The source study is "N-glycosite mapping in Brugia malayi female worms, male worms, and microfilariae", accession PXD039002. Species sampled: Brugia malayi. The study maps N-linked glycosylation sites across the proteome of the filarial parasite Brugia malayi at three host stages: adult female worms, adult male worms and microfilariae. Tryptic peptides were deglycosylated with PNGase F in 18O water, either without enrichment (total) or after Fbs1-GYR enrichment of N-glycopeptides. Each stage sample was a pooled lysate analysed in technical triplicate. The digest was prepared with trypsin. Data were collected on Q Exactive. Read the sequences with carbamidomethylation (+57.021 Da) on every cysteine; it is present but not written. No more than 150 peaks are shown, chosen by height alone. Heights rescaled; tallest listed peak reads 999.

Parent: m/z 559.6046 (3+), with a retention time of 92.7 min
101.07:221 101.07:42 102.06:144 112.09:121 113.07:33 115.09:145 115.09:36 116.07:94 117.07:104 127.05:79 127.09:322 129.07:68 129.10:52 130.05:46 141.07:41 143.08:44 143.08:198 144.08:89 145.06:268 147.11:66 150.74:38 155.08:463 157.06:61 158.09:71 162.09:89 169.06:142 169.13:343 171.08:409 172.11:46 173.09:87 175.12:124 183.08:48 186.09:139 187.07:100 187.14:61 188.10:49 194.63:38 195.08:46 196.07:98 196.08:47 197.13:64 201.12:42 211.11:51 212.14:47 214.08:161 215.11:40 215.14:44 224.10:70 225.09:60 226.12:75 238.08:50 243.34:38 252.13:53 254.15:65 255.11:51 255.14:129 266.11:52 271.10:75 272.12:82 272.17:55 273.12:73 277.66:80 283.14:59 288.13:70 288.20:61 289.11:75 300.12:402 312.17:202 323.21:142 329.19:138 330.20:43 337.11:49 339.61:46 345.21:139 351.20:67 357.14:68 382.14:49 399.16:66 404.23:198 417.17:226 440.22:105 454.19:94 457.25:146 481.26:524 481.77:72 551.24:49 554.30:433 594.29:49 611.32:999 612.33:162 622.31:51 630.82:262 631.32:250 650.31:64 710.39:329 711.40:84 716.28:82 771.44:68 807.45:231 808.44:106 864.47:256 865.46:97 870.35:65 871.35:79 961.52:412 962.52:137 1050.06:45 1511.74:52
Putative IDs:
* GSSGQP[Oxidation]GEPGPVGPQGPR, leaning, 70%
* anything else, doubtful, 30%
Interpreted peaks: 101.07 is immonium Q, 102.06 is immonium E, 112.09 is immonium R-NH3, 117.07 is a2, 127.05 is b2-H2O, 127.09 is int PG-CO, 143.08 is int P[Oxidation]G-CO, 145.06 is b2, 155.08 is int PG, 158.09 is y1-NH3, 169.06 is int GE-H2O, 169.13 is int PV-CO, 171.08 is int P[Oxidation]G, 175.12 is y1, 186.09 is int GQ, 187.07 is int GE, 197.13 is int PV, 214.08 is b3-H2O, 226.12 is int PQ, 252.13 is int PGP, 254.15 is int GPV, 255.11 is int SGQ-H2O, 255.14 is y2-NH3, 271.10 is b4-H2O, 272.17 is y2, 273.12 is int SGQ, 277.66 is y5^2+, 283.14 is int GPQ, 289.11 is b4, 300.12 is int P[Oxidation]GE, 312.17 is y3-NH3, 329.19 is y3, 330.20 is y3 13C, 351.20 is int PGPV, 399.16 is b5-H2O, 404.23 is y8^2+, 417.17 is b5, 440.22 is y4-NH3, 454.19 is int P[Oxidation]GEPG, 457.25 is y4, 481.26 is y10^2+, 481.77 is y10^2+ 13C, 551.24 is int P[Oxidation]GEPGP, 554.30 is y5, 594.29 is y6-NH3, 611.32 is y6, 612.33 is y6 13C, 622.31 is y13-NH3^2+, 630.82 is y13^2+, 631.32 is y13^2+ 13C, 710.39 is y7, 711.40 is y7 13C, 716.28 is b8, 807.45 is y8, 808.44 is y8 13C, 864.47 is y9, 865.46 is y9 13C, 870.35 is b10, 961.52 is y10, 962.52 is y10 13C